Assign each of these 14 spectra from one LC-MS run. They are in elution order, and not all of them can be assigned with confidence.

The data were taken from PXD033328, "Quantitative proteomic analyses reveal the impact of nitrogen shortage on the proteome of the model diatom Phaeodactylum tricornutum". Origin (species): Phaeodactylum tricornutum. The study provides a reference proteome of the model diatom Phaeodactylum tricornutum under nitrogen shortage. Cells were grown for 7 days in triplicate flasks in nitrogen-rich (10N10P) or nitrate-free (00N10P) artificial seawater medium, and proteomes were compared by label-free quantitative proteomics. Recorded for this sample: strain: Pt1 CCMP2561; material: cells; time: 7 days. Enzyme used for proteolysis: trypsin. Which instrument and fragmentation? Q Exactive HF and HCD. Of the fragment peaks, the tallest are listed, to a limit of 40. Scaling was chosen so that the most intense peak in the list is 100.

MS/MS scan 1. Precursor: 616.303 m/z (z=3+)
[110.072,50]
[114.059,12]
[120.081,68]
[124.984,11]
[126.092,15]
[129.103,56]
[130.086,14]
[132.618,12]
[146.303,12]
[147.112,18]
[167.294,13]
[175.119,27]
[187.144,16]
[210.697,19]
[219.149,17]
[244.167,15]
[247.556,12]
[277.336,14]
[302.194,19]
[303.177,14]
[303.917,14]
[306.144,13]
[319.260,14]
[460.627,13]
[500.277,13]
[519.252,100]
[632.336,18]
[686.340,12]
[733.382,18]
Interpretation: KKQDPASDAGDTISEQR at M+1
Conf.: high
PTMs: none | From protein: Uncharacterized protein (PHATRDRAFT_44279, B7FTK2) | Measured neutral mass: 1845.887 Da (M+1 peak)
Ions assigned: 519.25 is y(4), 129.10 is b(2) 2+, 175.12 is y(1), 733.38 is y(6), 632.34 is y(5), 303.18 is y(2), 500.28 is b(4)

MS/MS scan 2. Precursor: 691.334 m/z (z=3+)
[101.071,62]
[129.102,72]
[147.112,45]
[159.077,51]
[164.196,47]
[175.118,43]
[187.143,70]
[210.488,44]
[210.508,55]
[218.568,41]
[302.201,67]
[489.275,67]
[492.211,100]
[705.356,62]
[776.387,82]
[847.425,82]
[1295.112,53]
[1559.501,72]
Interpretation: TRDDHTQELQAASEVQSR at M+1
Conf.: high
PTMs: none | From protein: Uncharacterized protein (PTTT1_LOCUS34342, A0A8J9TRV5) | Measured neutral mass: 2070.980 Da (M+1 peak)
Ions assigned: 492.21 is b(8) 2+, 847.43 is y(8), 776.39 is y(7), 489.28 is y(4), 705.36 is y(6), 101.07 is immonium Q, 175.12 is y(1)

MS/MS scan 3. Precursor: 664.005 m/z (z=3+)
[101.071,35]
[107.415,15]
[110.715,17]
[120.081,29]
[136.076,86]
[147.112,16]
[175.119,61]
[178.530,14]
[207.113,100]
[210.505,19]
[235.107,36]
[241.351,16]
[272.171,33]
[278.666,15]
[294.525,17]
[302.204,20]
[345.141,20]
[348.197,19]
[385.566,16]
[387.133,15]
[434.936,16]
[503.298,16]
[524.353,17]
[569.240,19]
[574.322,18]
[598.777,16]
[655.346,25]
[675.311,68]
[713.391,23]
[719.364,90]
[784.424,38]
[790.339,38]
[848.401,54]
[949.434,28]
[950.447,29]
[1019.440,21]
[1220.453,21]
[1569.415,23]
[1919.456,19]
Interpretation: IRVEQSAQQTESEQLSR at M+1
Conf.: high
PTMs: none | From protein: SUF system FeS cluster assembly SufBD core domain-containing protein (PTTT1_LOCUS32182, A0A8J9X561) | Measured neutral mass: 1988.993 Da (M+1 peak)
Ions assigned: 719.36 is y(6), 175.12 is y(1), 848.40 is y(7), 784.42 is b(7), 101.07 is immonium Q, 713.39 is b(6), 345.14 is internal EQS, 348.20 is b(6)-H2O 2+, 503.30 is y(4)

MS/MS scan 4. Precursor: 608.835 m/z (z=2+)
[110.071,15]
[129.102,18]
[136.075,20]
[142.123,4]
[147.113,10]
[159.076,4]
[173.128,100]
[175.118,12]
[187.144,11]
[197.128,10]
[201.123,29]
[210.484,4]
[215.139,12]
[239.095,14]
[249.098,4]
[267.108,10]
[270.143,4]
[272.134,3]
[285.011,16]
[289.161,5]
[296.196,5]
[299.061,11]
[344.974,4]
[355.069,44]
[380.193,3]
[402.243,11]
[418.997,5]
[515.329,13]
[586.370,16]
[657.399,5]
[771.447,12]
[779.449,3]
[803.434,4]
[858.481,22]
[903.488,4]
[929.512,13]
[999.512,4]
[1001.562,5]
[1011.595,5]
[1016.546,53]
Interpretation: TVSASNAALINR
Conf.: very high
PTMs: none | From protein: 3-hydroxyisobutyryl-CoA hydrolase (PTTT1_LOCUS54192, A0A8J9U0B6) | Measured neutral mass: 1215.655 Da
Ions assigned: 173.13 is a(2), 1016.55 is y(10), 201.12 is b(2), 858.48 is y(8), 586.37 is y(5), 929.51 is y(9), 515.33 is y(4), 175.12 is y(1), 771.45 is y(7), 402.24 is y(3), 657.40 is y(6), 289.16 is y(2), 999.51 is y(10)-NH3, 159.08 is internal SA, 270.14 is b(3)-H2O, 272.13 is y(2)-NH3

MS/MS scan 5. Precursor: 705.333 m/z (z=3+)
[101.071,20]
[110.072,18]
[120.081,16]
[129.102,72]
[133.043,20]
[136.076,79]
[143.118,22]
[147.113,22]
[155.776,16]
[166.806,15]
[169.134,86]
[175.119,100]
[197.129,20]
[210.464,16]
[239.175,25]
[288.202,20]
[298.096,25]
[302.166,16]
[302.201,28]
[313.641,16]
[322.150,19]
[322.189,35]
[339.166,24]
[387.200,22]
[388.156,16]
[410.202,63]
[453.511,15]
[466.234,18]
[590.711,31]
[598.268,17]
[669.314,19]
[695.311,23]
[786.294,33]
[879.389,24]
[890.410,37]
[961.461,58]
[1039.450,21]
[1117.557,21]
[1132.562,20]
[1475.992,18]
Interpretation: C[Carbamidomethyl]HLNTC[Carbamidomethyl]PVGIATQDEELR at M+1
Conf.: high
PTMs: carbamidomethylation on C1 and carbamidomethylation on C6 | From protein: glutamate synthase (ferredoxin) (GltX, B7GAZ5) | Measured neutral mass: 2112.977 Da (M+1 peak)
Ions assigned: 175.12 is y(1), 961.46 is y(8), 890.41 is y(7), 786.29 is b(6), 298.10 is b(2), 1039.45 is b(9), 288.20 is y(2), 101.07 is immonium Q, 133.04 is a(1), 322.15 is y(5)-H2O 2+, 110.07 is immonium H, 313.64 is b(5) 2+

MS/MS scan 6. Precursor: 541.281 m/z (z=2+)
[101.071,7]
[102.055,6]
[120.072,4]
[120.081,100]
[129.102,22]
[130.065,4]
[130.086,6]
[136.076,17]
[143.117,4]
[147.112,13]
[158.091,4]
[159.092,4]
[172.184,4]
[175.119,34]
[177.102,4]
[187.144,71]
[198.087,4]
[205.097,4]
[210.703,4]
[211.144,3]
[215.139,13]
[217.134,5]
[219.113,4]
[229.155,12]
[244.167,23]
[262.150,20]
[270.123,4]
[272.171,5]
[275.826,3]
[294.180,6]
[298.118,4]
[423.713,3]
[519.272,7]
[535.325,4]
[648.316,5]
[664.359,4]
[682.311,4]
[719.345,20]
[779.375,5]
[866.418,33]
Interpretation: TLFAEC[Carbamidomethyl]AIR at M+1
Conf.: very high
PTMs: carbamidomethylation on C6 | From protein: histone deacetylase (PHATRDRAFT_45431, B7FXN5) | Measured neutral mass: 1080.547 Da (M+1 peak)
Ions assigned: 120.08 is immonium F, 187.14 is a(2), 175.12 is y(1), 866.42 is y(7), 719.35 is y(6), 215.14 is b(2), 519.27 is y(4), 102.06 is immonium E, 648.32 is y(5), 158.09 is y(1)-NH3, 219.11 is internal FA

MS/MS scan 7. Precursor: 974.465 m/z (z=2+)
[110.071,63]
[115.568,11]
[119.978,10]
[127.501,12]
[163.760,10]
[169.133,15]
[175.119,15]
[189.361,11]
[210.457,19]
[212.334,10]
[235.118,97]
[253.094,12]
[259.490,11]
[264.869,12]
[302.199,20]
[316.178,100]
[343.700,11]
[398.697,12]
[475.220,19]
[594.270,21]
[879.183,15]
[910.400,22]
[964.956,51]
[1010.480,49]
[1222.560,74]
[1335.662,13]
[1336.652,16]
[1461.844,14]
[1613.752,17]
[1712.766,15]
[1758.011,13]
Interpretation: HPVYDIPDTSYGGEAGLR at M+1
Conf.: high
PTMs: none | From protein: O-acetylhomoserine (PHATRDRAFT_50964, B7G117) | Measured neutral mass: 1946.915 Da (M+1 peak)
Ions assigned: 316.18 is b(3)-H2O, 235.12 is b(2), 1222.56 is y(12), 110.07 is immonium H, 964.96 is precursor-H2O 2+, 1010.48 is y(10), 594.27 is b(5)-H2O, 475.22 is internal PVYD, 1613.75 is y(15), 175.12 is y(1), 1335.66 is y(13)

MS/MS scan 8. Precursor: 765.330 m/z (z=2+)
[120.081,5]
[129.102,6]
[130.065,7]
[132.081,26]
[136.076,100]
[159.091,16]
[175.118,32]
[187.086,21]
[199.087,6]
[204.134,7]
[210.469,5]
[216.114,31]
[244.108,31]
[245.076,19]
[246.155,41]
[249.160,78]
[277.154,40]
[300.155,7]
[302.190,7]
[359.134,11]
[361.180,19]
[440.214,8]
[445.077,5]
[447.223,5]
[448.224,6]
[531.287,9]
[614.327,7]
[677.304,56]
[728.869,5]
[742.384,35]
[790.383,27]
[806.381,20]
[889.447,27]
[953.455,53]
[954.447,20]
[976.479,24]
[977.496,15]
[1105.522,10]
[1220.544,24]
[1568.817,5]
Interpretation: GWDESFGAM[Oxidation]AVGER at M+2
Conf.: very high
PTMs: oxidation on M9 | From protein: peptidylprolyl isomerase (PHATRDRAFT_19690, B7FWT8) | Measured neutral mass: 1528.645 Da (M+2 peak)
Ions assigned: 953.46 is y(9), 742.38 is y(8)-CH4SO, 175.12 is y(1), 244.11 is b(2), 216.11 is a(2), 889.45 is y(9)-CH4SO, 976.48 is y(10)-CH4SO, 1220.54 is y(12)-CH4SO, 806.38 is y(8), 361.18 is y(3), 159.09 is immonium W, 359.13 is b(3), 1105.52 is y(11)-CH4SO, 531.29 is y(5), 614.33 is y(6)-CH4SO, 120.08 is immonium F

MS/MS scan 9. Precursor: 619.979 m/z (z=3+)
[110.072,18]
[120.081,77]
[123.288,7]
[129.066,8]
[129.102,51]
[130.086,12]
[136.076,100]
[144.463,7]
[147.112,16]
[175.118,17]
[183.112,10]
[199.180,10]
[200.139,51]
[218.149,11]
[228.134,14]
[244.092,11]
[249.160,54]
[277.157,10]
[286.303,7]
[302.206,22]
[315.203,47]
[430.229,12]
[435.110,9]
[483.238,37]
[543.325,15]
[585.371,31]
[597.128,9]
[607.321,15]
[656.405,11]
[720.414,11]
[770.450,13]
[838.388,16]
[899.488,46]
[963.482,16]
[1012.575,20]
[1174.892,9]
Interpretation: HM[Oxidation]VVPSGNLETFVDPAK at M+1
Conf.: high
PTMs: oxidation on M2 | From protein: Uncharacterized protein (PTTT1_LOCUS13864, A0A8J9X341) | Measured neutral mass: 1856.915 Da (M+1 peak)
Ions assigned: 120.08 is immonium F, 129.10 is y(1)-H2O, 200.14 is y(2)-H2O, 315.20 is y(3), 483.24 is b(4), 110.07 is immonium H, 838.39 is b(8), 147.11 is y(1), 430.23 is y(4), 130.09 is y(1)-NH3, 218.15 is y(2)

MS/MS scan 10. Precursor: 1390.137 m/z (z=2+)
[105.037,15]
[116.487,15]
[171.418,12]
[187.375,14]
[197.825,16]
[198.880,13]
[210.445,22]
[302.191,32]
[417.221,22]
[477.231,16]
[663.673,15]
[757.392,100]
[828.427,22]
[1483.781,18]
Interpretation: IYAELTGYAANSDGYDM[Oxidation]VAPSGVGGQR at M+1
Conf.: low
Measured neutral mass: 2778.259 Da (M+1 peak)
Ions assigned: 757.39 is y(8), 828.43 is y(9), 417.22 is y(4), 477.23 is b(4)

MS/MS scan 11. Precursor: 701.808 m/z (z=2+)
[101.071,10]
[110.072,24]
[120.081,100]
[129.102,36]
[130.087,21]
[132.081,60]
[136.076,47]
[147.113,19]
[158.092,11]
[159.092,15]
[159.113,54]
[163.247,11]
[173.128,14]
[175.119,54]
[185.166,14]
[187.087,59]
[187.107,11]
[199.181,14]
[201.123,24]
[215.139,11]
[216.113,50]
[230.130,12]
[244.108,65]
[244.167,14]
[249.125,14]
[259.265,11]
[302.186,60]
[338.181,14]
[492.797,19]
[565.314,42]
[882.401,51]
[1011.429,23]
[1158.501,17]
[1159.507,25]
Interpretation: GWFESDDAFATR at M+1
Conf.: high
PTMs: none | From protein: Uncharacterized protein (PTTT1_LOCUS38639, A0A8J9SAX3) | Measured neutral mass: 1401.601 Da (M+1 peak)
Ions assigned: 120.08 is immonium F, 244.11 is b(2), 175.12 is y(1), 882.40 is y(8), 216.11 is a(2), 565.31 is y(5), 1159.51 is y(10) iso1, 1011.43 is y(9), 1158.50 is y(10), 159.09 is immonium W, 158.09 is y(1)-NH3

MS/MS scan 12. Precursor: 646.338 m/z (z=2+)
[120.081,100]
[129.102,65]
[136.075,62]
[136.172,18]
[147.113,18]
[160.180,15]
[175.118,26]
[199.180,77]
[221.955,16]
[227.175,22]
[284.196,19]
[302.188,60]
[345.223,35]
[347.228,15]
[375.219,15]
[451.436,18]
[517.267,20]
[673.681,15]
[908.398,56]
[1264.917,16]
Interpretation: ILGVFEDGDGLR at M+1
Conf.: very high
PTMs: none | From protein: Uncharacterized protein (PHATRDRAFT_48974, B7G929) | Measured neutral mass: 1290.661 Da (M+1 peak)
Ions assigned: 120.08 is immonium F, 199.18 is a(2), 908.40 is y(8), 345.22 is y(3), 175.12 is y(1), 227.18 is b(2), 517.27 is y(5), 284.20 is b(3)

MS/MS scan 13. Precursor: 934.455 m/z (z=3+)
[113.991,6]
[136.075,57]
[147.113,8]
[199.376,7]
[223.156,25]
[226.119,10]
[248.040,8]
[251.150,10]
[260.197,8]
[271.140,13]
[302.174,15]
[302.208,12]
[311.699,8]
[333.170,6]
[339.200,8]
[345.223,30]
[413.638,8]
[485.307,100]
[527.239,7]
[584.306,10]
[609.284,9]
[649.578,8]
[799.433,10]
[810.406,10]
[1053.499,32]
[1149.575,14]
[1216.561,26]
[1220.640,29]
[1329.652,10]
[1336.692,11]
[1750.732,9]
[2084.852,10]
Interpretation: HIVFSPEENYILTNNDDPTDPGAIK at M+2
Conf.: high
PTMs: none | From protein: RRM domain-containing protein (PTTT1_LOCUS53452, A0A8J9TZX2) | Measured neutral mass: 2800.343 Da (M+2 peak)
Ions assigned: 485.31 is y(5), 136.08 is immonium Y, 1053.50 is b(9), 1216.56 is b(10), 223.16 is a(2), 1329.65 is b(11), 226.12 is internal PGA, 810.41 is b(7), 251.15 is b(2), 260.20 is y(2), 339.20 is internal PGAI, 147.11 is y(1)

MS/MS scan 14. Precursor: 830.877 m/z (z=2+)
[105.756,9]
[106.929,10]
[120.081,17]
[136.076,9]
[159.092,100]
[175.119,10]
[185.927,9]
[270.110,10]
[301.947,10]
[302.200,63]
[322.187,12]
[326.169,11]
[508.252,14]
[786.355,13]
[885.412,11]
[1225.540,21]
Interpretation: FTWPDGAVYDGEFR at M+1
Conf.: high
PTMs: none | From protein: Uncharacterized protein (PHATRDRAFT_10781, B7FU67) | Measured neutral mass: 1659.739 Da (M+1 peak)
Ions assigned: 159.09 is immonium W, 1225.54 is y(11), 120.08 is immonium F, 508.25 is y(4), 322.19 is y(2), 885.41 is y(7), 175.12 is y(1), 270.11 is internal PDG, 136.08 is immonium Y